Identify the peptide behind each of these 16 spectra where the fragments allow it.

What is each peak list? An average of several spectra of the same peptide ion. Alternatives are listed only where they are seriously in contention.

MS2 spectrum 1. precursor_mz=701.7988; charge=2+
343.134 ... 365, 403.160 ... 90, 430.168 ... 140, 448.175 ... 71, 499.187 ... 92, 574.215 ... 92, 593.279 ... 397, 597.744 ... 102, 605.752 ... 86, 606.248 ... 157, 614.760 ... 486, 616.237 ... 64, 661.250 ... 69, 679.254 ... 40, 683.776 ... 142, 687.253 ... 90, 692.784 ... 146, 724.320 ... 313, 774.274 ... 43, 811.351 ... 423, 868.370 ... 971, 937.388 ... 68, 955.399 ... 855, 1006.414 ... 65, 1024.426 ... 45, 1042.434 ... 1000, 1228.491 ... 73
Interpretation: SSWSSGSMTSETR, secure, 99%
Chemical formula: C55H87N17O24S
Matched intensity: 88%
Stretches of unproven order: T9-R13
Assignments: b3-H2O at 343.134, b4-H2O at 430.168, b4 at 448.175, b6-H2O at 574.215, y5 at 593.279, y11-H2O(2+) at 605.752, y11-NH3(2+) at 606.248, y11(2+) at 614.760, b7-H2O at 661.250, b7 at 679.254, p-H2O(2+) at 692.784, y6 at 724.320, y7 at 811.351, y8 at 868.370, y9-H2O at 937.388, y9 at 955.399, y10-H2O at 1024.426, y10 at 1042.434

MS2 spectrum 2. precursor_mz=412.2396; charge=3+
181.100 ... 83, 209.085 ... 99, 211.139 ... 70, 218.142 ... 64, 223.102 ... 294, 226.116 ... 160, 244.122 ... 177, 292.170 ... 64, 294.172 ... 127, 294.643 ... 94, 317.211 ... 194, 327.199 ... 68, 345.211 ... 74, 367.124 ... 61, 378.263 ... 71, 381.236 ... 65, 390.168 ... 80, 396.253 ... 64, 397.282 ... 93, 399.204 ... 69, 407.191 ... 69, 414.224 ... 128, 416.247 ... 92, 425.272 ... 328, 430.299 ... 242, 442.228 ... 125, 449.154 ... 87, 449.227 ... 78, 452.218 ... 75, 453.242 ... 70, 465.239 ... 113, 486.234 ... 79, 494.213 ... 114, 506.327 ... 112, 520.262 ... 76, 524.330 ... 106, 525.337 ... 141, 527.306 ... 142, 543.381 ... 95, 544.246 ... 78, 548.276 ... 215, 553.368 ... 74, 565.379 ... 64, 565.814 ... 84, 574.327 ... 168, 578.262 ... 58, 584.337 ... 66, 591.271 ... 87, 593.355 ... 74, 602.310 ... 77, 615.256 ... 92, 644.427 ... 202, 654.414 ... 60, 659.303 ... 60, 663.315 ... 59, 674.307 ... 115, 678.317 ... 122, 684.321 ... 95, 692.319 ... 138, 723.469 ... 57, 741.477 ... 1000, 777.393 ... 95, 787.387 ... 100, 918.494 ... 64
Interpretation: SYDKPTILVAK, secure, 99%
Chemical formula: C57H95N13O17
Matched intensity: 50%
Stretches of unproven order: Y2-K4, A10-K11
Assignments: y2 at 218.142, a2 at 223.102, y3 at 317.211, internal KPT at 327.199, internal ILVA at 397.282, internal YDK at 407.191, internal PTIL at 425.272, y4 at 430.299, internal DKPT at 442.228, b4 at 494.213, internal PTILV at 524.330, y5 at 543.381, y10-NH3(2+) at 565.814, y10(2+) at 574.327, b5 at 591.271, y6 at 644.427, b6-H2O at 674.307, b6 at 692.319, y7-H2O at 723.469, y7 at 741.477, b7-H2O at 787.387, b8 at 918.494

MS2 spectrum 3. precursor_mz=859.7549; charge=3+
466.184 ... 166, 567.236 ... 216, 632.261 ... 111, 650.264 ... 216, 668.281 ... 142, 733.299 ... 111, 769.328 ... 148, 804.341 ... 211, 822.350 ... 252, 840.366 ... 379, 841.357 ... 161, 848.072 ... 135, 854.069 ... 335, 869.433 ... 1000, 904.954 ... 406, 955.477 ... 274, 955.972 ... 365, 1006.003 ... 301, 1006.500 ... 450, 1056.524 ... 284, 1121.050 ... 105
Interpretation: SSYQTTTAPPSTGQPMKPTKPEDK, uncertain, 60%
Assignments: b4 at 466.184, b5 at 567.236, b6 at 668.281, b7 at 769.328, b8-H2O at 822.350, b8 at 840.366, b8 isotope at 841.357, p-NH3(3+) at 854.069, y16(2+) at 869.433, y17(2+) at 904.954, y18(2+) at 955.477, y18(2+) isotope at 955.972, y19(2+) at 1006.003, y19(2+) isotope at 1006.500, y20(2+) at 1056.524

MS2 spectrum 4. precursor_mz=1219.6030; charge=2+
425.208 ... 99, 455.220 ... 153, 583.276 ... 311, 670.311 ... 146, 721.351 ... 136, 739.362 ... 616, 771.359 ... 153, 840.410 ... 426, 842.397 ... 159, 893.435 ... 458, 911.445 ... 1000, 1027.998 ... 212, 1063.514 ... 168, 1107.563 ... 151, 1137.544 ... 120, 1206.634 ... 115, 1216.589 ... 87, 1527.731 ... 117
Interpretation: SAPQAQGVTAPVVDQFATSQAAFF, probable, 90%
Chemical formula: C110H164N28O35
Matched intensity: 87%
Stretches of unproven order: S1-A5, G7-V8, P11-V12, D14-F16, S19-F24
Assignments: internal PQAQ at 425.208, b5 at 455.220, b6 at 583.276, y6 at 670.311, b8-H2O at 721.351, b8 at 739.362, y7 at 771.359, b9 at 840.410, y8 at 842.397, b10-H2O at 893.435, b10 at 911.445, b12 at 1107.563, b13 at 1206.634, y14 at 1527.731

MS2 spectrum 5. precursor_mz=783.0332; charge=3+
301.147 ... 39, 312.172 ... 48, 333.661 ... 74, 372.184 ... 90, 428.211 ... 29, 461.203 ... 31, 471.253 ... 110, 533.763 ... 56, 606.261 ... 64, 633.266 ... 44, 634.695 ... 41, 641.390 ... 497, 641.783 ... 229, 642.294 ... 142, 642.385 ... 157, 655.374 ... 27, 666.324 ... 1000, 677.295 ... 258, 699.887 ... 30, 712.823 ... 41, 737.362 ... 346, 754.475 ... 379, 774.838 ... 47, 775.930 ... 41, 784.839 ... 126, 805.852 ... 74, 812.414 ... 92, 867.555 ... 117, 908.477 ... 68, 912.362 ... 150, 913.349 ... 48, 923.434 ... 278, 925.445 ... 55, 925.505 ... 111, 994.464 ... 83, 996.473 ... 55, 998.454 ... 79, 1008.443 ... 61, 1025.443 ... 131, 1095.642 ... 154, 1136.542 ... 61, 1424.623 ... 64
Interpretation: SVDGAHEESIWAAAWAPAADHR, probable, 90%
Chemical formula: C103H147N31O33
Matched intensity: 54%
Stretches of unproven order: S1-S9, P17-D20, H21-R22
Assignments: y2 at 312.172, y6(2+) at 333.661, b11(2+) at 606.261, b12(2+) at 641.783, b12(2+) isotope at 642.294, y6 at 666.324, b13(2+) at 677.295, b14(2+) at 712.823, y7 at 737.362, b15(2+) at 805.852, b9 at 912.362, y8 at 923.434, y9 at 994.464, b10 at 1025.443, y11 at 1136.542, b14 at 1424.623

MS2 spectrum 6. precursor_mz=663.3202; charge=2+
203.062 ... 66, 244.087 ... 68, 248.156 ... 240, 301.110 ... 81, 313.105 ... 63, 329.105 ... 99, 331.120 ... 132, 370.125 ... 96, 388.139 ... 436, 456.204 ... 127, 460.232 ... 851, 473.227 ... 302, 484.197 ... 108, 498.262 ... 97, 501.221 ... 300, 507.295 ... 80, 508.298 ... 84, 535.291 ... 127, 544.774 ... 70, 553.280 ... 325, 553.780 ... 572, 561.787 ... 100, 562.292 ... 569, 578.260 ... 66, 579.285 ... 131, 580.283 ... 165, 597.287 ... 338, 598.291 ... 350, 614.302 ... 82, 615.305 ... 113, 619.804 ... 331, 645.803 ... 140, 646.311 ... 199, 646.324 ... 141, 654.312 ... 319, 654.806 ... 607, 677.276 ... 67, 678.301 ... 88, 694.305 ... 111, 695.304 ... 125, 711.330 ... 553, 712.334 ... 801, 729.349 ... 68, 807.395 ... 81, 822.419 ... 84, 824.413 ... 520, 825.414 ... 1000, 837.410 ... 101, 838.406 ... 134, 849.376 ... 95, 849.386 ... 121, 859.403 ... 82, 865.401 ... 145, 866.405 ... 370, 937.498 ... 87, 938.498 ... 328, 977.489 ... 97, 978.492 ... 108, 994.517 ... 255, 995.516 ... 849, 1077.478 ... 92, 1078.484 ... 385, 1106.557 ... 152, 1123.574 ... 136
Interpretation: SDQGLIN[Deamidated]HPDTK, secure, 99%
Chemical formula: C55H88N16O22
Matched intensity: 77%
Stretches of unproven order: P9-D10, T11-K12
Assignments: b2 at 203.062, y2 at 248.156, internal DQG at 301.110, b3-H2O at 313.105, b3 at 331.120, b4-H2O at 370.125, b4 at 388.139, y4 at 460.232, b9-H2O(2+) at 473.227, b5-NH3 at 484.197, y9(2+) at 498.262, b5 at 501.221, y10-H2O(2+) at 553.280, y10-NH3(2+) at 553.780, y10(2+) at 562.292, y5-H2O at 579.285, y5-NH3 at 580.283, y5 at 597.287, b6 at 614.302, y11(2+) at 619.804, p-H2O(2+) at 654.312, p-NH3(2+) at 654.806, y6-H2O at 694.305, y6-NH3 at 695.304, b7-H2O at 711.330, y6 at 712.334, b7 at 729.349, y7-H2O at 807.395, y7 at 825.414, a8 at 838.406, b8-NH3 at 849.376, b8 at 866.405, y8 at 938.498, y9-H2O at 977.489, y9-NH3 at 978.492, y9 at 995.516, b10 at 1078.484, y10-NH3 at 1106.557, y10 at 1123.574

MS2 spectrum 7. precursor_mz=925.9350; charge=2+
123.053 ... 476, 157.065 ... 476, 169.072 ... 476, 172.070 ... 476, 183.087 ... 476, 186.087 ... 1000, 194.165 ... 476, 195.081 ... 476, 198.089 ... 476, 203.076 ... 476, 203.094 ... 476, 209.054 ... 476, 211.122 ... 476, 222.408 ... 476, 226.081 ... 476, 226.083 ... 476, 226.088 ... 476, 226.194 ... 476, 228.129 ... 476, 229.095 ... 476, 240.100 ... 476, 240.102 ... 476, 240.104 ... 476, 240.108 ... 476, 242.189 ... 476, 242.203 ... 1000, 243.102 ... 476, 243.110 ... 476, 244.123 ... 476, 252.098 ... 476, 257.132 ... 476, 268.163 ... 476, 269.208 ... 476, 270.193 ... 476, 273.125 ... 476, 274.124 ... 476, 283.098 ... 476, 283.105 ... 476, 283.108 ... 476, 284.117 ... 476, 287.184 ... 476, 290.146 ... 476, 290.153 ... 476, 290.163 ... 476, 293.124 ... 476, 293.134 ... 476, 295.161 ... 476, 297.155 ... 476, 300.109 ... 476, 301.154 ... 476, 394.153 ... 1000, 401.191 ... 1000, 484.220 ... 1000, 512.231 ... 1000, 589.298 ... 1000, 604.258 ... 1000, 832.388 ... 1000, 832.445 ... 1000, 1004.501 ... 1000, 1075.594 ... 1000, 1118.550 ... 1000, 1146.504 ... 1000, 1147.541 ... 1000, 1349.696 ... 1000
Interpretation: RIFGDQDTAAATTGNQQG, probable, 90%
Chemical formula: C75H119N25O30
Matched intensity: 22%
Stretches of unproven order: R1-I2, F3-D5, Q6-D7, T8-A9, T13-G18
Assignments: y2-H2O at 186.087, a2 at 242.203, b2 at 270.193, b5 at 589.298, y6 at 604.258, b7 at 832.388, b9 at 1004.501, a11 at 1118.550, b11 at 1146.504

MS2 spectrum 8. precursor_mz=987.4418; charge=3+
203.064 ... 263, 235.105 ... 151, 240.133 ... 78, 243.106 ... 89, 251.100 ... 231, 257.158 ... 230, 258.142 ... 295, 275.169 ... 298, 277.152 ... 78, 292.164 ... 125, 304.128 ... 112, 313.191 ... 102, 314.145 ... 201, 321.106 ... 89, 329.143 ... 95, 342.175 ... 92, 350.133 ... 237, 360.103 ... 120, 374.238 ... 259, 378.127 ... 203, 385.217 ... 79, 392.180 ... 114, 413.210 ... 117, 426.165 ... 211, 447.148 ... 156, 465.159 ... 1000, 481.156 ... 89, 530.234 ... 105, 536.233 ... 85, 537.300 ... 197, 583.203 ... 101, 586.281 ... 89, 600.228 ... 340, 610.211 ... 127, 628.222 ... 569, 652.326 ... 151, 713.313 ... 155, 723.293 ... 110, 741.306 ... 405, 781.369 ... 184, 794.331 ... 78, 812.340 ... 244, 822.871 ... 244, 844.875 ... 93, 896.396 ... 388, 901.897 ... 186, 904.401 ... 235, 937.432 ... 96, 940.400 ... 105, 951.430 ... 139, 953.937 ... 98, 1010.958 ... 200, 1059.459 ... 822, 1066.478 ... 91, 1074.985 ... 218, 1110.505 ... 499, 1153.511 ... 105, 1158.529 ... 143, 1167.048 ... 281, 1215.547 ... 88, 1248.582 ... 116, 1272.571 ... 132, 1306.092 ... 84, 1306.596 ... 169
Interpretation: SDFDYLAQNVYKEDGGVYDEDYVQK, secure, 99%
Chemical formula: C132H186N30O48
Matched intensity: 91%
Stretches of unproven order: S1-D2, K12-D14, Q24-K25
Assignments: b2 at 203.064, internal QN at 243.106, y2-H2O at 257.158, y2-NH3 at 258.142, y2 at 275.169, internal YL at 277.152, internal YK at 292.164, internal LAQ at 313.191, internal AQN at 314.145, internal DGGV at 329.143, internal QNV at 342.175, b3 at 350.133, internal DED at 360.103, y3 at 374.238, internal DFD at 378.127, internal DYL at 392.180, internal AQNV at 413.210, internal FDY at 426.165, b4-H2O at 447.148, b4 at 465.159, y8(2+) at 530.234, internal YKED at 536.233, y4 at 537.300, a5 at 600.228, b5-H2O at 610.211, b5 at 628.222, y5 at 652.326, a6 at 713.313, b6-H2O at 723.293, b6 at 741.306, y6 at 781.369, b7-H2O at 794.331, b7 at 812.340, y14(2+) at 822.871, b14(2+) at 844.875, y7 at 896.396, b16(2+) at 901.897, y15(2+) at 904.401, b8 at 940.400, b17(2+) at 951.430, y16(2+) at 953.937, y17(2+) at 1010.958, y8 at 1059.459, y18-NH3(2+) at 1066.478, y18(2+) at 1074.985, y19(2+) at 1110.505, b10 at 1153.511, y9 at 1158.529, y20(2+) at 1167.048, y10 at 1215.547, y21(2+) at 1248.582, y11 at 1272.571, y22(2+) at 1306.092, y22(2+) isotope at 1306.596

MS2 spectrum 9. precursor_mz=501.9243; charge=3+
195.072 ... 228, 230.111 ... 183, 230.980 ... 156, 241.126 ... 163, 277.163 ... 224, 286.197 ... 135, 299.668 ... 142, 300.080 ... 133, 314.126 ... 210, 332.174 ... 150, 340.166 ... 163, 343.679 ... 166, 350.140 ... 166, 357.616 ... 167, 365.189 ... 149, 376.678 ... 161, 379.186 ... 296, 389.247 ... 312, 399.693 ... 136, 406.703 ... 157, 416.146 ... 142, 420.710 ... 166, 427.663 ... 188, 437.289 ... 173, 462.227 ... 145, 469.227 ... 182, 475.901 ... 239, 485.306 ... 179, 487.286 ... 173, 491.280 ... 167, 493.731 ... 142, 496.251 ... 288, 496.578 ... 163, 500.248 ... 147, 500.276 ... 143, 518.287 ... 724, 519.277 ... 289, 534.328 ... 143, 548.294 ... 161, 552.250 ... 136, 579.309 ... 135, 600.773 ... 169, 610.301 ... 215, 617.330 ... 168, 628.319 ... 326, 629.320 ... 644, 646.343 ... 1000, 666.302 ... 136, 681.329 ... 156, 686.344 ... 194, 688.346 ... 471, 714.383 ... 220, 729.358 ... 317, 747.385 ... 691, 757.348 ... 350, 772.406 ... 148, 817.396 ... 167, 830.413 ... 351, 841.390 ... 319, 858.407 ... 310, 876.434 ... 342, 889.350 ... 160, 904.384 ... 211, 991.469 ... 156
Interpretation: RKPMDETQETLR, secure, 99%
Chemical formula: C61H106N20O22S
Matched intensity: 49%
Stretches of unproven order: R1-K2, P3-M4, T10-R12
Assignments: internal TQ at 230.111, y6-H2O(2+) at 365.189, b6(2+) at 379.186, y3 at 389.247, b7-H2O(2+) at 420.710, b8(2+) at 493.731, y8(2+) at 496.251, y4-H2O at 500.276, y4 at 518.287, y10(2+) at 610.301, b5 at 628.319, y5-NH3 at 629.320, y5 at 646.343, y6-H2O at 729.358, y6 at 747.385, b6 at 757.348, a7 at 830.413, b7-NH3 at 841.390, b7 at 858.407, y7 at 876.434, y8 at 991.469

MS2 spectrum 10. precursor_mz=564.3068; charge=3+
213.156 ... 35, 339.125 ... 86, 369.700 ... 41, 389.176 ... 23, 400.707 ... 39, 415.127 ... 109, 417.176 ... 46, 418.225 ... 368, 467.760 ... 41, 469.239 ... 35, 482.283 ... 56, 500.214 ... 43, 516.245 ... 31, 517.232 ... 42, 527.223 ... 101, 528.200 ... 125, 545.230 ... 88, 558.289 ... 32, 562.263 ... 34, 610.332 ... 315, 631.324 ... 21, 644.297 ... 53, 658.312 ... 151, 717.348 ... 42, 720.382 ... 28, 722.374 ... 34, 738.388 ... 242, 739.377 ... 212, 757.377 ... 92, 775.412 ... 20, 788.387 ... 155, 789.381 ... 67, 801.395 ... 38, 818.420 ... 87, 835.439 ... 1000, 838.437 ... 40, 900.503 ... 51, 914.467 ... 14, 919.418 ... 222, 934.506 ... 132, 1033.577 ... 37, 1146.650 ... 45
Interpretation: QGDMLLVVPQGAHAVR, probable, 90%
Chemical formula: C73H123N23O21S
Matched intensity: 78%
Stretches of unproven order: Q1-L5, G11-A12, H13-R16
Assignments: internal LV at 213.156, y7(2+) at 369.700, b4-NH3 at 415.127, internal GDML at 417.176, y8(2+) at 418.225, y9(2+) at 467.760, y4 at 482.283, a5 at 517.232, b5-H2O at 527.223, b5-NH3 at 528.200, b5 at 545.230, p-H2O(3+) at 558.289, internal PQGAHA at 562.263, y6 at 610.332, b6 at 658.312, y7 at 738.388, b7-H2O at 739.377, b7 at 757.377, y8-NH3 at 818.420, y8 at 835.439, b8-H2O at 838.437, y9 at 934.506, y10 at 1033.577, y11 at 1146.650

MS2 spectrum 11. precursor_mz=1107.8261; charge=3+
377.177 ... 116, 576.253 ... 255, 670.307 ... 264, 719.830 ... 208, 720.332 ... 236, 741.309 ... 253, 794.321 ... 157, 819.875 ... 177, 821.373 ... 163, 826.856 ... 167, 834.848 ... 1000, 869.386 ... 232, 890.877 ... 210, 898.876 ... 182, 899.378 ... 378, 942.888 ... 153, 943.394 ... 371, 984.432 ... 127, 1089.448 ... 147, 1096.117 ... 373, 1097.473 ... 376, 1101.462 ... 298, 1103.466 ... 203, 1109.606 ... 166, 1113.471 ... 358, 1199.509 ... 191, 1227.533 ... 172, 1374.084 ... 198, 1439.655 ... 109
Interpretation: SQWPNQQEVQNVSQPQDETNYQTSQSDR, probable, 90%
Chemical formula: C136H205N43O55
Matched intensity: 42%
Stretches of unproven order: S1-Q6, E8-V9, Q10-S13, P15-E18, T19-N20, Q22-Q25, S26-R28
Assignments: y3 at 377.177, b6 at 741.309, y7 at 821.373, y14(2+) at 834.848, b7 at 869.386, y15(2+) at 898.876, y15(2+) isotope at 899.378, y8 at 984.432, b9 at 1097.473, y10 at 1199.509

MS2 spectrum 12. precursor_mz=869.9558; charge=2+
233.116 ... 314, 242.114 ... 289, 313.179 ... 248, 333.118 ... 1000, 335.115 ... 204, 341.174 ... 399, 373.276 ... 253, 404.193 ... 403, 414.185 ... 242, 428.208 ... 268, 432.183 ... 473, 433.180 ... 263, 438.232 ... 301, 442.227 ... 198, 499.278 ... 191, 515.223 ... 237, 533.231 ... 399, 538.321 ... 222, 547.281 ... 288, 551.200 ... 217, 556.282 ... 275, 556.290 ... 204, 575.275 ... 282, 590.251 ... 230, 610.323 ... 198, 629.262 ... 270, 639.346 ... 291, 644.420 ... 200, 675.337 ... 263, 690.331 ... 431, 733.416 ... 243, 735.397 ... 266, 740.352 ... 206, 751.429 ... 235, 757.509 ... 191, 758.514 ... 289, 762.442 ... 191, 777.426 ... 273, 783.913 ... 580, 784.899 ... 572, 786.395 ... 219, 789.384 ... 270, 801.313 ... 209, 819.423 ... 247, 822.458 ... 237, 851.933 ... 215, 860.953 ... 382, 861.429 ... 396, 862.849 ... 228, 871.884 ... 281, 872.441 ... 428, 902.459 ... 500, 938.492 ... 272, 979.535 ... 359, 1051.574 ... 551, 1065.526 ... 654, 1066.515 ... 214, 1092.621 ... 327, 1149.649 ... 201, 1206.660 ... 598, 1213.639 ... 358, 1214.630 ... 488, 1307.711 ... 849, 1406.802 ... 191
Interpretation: TAC[Carbamidomethyl]VTGGN[Deamidated]GYIASLLIK, secure, 99%
Chemical formula: C76H127N19O25S
Matched intensity: 39%
Stretches of unproven order: N8-Y10, A12-L14, L15-K17
Assignments: b3 at 333.118, y3 at 373.276, a4 at 404.193, b4-H2O at 414.185, b4 at 432.183, b4 isotope at 433.180, b5-H2O at 515.223, b5 at 533.231, b6 at 590.251, b7-H2O at 629.262, y6 at 644.420, y7 at 757.509, y15(2+) at 783.913, b9-H2O at 801.313, y16(2+) at 819.423, p-H2O(2+) at 860.953, p-NH3(2+) at 861.429, y10 at 1092.621, y11 at 1149.649, y12 at 1206.660, y13 at 1307.711, y14 at 1406.802

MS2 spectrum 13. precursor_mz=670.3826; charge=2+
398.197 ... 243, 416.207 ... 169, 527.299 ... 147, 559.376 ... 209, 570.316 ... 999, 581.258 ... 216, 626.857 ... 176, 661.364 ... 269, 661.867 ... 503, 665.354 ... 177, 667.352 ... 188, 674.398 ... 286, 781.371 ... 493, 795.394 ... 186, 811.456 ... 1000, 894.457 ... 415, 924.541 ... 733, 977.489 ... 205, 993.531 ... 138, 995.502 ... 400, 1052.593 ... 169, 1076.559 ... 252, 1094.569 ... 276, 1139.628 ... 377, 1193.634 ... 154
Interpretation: SISQLHDITVVK, secure, 99%
Chemical formula: C59H102N16O19
Matched intensity: 81%
Stretches of unproven order: none
Assignments: b4-H2O at 398.197, b4 at 416.207, y5 at 559.376, y10(2+) at 570.316, y11(2+) at 626.857, p-H2O(2+) at 661.364, y6 at 674.398, b7 at 781.371, y7 at 811.456, b8 at 894.457, y8 at 924.541, b9-H2O at 977.489, b9 at 995.502, y9 at 1052.593, b10-H2O at 1076.559, b10 at 1094.569, y10 at 1139.628, b11 at 1193.634

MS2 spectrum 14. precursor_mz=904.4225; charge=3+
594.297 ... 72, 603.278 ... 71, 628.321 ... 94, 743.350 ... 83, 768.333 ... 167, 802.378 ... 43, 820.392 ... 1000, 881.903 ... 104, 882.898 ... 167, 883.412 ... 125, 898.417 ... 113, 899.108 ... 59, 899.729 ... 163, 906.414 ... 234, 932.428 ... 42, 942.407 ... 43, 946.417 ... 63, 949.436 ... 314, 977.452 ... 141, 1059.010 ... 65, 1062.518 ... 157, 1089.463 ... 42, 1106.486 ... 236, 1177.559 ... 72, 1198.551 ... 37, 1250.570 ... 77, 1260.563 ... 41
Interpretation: QSLGLEDSFEVNDTNLEPESSSVSK, probable, 90%
Chemical formula: C113H179N29O48
Matched intensity: 61%
Stretches of unproven order: Q1-E6, S8-F9, V11-N15, P18-E19, S20-K25
Assignments: y6 at 594.297, b6 at 628.321, b7 at 743.350, y8-H2O at 802.378, y8 at 820.392, p-H2O(3+) at 898.417, y9 at 949.436, b9 at 977.452, y10 at 1062.518, b10-NH3 at 1089.463, b10 at 1106.486, y12-NH3 at 1260.563

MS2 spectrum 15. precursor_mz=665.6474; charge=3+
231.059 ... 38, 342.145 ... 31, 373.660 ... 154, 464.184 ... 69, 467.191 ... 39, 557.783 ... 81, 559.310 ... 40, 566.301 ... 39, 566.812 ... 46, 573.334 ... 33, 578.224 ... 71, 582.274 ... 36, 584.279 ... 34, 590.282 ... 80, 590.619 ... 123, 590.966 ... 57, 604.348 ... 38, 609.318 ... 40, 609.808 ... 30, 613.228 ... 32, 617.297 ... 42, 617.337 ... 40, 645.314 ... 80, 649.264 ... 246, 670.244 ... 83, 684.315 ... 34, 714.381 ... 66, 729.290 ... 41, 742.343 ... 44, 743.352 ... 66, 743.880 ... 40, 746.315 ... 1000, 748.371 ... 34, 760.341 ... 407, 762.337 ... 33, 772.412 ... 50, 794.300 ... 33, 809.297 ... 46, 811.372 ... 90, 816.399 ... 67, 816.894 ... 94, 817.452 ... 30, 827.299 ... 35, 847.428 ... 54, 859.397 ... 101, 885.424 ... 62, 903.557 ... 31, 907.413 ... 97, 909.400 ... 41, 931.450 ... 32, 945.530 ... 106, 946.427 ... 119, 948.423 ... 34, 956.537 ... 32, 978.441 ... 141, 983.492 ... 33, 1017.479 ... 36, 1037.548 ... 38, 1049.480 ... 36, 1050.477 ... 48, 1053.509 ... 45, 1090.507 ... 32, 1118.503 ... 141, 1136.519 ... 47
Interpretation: PVLGYDDFAASLPANEC[Carbamidomethyl]R, secure, 99%
Chemical formula: C87H131N23O29S
Matched intensity: 54%
Stretches of unproven order: P1-D6, E16-R18
Assignments: internal DD at 231.059, y6(2+) at 373.660, y3 at 464.184, y4 at 578.224, b6 at 645.314, y5 at 649.264, y6-NH3 at 729.290, y6 at 746.315, b7 at 760.341, y7 at 859.397, b8 at 907.413, y8 at 946.427, b9 at 978.441, b10 at 1049.480, b11-H2O at 1118.503, b11 at 1136.519

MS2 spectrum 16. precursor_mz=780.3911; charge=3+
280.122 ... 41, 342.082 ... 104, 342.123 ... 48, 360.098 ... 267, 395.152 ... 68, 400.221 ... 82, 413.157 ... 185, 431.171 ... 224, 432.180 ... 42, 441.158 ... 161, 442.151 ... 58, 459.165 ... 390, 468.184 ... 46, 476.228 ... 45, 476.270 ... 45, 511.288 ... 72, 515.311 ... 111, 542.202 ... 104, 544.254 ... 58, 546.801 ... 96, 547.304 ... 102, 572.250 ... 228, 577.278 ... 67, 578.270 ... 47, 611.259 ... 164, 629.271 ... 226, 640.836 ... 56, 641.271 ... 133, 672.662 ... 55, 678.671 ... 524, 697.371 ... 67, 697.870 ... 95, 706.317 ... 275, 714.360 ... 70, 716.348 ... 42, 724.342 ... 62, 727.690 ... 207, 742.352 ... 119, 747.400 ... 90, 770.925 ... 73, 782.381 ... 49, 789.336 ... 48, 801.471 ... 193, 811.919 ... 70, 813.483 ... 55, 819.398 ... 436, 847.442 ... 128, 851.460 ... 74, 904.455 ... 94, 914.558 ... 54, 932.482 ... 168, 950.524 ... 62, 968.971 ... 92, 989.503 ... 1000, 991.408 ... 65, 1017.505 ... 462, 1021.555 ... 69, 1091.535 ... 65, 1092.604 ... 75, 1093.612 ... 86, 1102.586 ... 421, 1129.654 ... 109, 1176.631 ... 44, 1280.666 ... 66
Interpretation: SAFPEDAEVFAC[Carbamidomethyl]TIGTKPSLAK, probable, 90%
Chemical formula: C104H163N25O34S
Matched intensity: 21%
Stretches of unproven order: S1-A2, D6-V9, F10-T13, G15-K17, P18-K22
Assignments: y5 at 515.311, y19(3+) at 678.671, y13(2+) at 697.371, y13(2+) isotope at 697.870, y20(3+) at 727.690, y8 at 801.471, y17(2+) at 904.455, y9 at 914.558, y18(2+) at 968.971, y19(2+) at 1017.505

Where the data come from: Species: Zea mays. Acquired with CID fragmentation.